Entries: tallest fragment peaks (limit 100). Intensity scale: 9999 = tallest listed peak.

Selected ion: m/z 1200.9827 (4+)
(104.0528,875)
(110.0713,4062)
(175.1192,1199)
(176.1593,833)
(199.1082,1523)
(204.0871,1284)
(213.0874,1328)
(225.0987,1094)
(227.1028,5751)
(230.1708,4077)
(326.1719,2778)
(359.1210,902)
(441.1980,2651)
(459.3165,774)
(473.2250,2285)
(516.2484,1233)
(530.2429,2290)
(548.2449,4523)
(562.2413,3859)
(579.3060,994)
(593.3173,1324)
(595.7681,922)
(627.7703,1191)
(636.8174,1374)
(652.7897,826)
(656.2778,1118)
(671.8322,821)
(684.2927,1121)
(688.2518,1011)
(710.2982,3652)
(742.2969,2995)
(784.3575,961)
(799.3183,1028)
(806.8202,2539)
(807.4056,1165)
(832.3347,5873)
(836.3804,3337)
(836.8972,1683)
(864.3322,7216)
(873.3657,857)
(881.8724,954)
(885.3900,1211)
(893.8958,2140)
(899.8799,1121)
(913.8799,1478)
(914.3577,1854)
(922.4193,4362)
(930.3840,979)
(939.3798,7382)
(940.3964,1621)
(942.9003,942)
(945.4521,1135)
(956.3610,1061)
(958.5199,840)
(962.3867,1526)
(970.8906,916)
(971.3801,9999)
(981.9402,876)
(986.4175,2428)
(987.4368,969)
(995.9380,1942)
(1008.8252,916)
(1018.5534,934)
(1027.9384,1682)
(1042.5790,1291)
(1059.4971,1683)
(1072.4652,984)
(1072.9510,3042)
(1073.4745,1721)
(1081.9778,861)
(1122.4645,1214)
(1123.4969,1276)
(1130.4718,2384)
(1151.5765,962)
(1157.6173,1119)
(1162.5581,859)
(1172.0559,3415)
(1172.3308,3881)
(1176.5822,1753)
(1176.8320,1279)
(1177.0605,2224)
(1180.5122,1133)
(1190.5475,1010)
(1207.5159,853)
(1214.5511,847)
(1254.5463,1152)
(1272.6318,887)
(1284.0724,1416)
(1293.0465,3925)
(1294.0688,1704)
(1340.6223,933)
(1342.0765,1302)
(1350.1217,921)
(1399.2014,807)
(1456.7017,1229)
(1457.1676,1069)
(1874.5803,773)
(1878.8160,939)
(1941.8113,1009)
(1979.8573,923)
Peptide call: [+229.1629]-FSEM[+15.9949]MDHMGGDEDVDLPEVDGADDDSQDS[+79.9663]DDEK[+229.1629]M[+15.9949]PDLE
Conf.: 0.50
Next best: [+229.1629]-FSEM[+15.9949]MDHMGGDEDVDLPEVDGADDDS[+79.9663]QDSDDEK[+229.1629]M[+15.9949]PDLE (prob. 0.20); [+229.1629]-FSEMM[+15.9949]DHMGGDEDVDLPEVDGADDDS[+79.9663]QDSDDEK[+229.1629]M[+15.9949]PDLE (prob. 0.20)
Localization is not certain.
Measured neutral mass: 4799.902 Da
Fragment annotation for the first candidate: 473.23 (y4), 593.32 (b3), 986.42 (b6), 1123.50 (b7), 562.24 (b7++), 627.77 (b8++), 656.28 (b9++), 742.30 (b11++), 806.82 (b12++), 864.33 (b13++), 913.88 (b14++), 971.38 (b15++), 1027.94 (b16++), 922.42 (b6-CH4SO), 962.39 (b15-H2O++), 326.17 (int. DLP), 359.12 (int. GGDE), 441.20 (int. PEVD), 104.05 (imm. M), 110.07 (imm. H), 230.17 (whole tag)

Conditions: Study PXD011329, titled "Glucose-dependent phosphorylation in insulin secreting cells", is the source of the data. Species of origin: Rattus norvegicus. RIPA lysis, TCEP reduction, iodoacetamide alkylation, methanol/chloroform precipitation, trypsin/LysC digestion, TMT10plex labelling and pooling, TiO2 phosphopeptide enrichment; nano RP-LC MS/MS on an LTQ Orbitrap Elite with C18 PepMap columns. The sample: strain: INS-1E; material: cell lysate; medium: Krebs-Ringer bicarbonate HEPES buffer; extract: TiO2 phosphopeptide-enriched; multiplexed conditions: high glucose 16.7 mM and low glucose 2.5 mM at 5, 30 and 60 min. The peptides come from proteins digested with trypsin. Instrument used: LTQ Orbitrap Elite.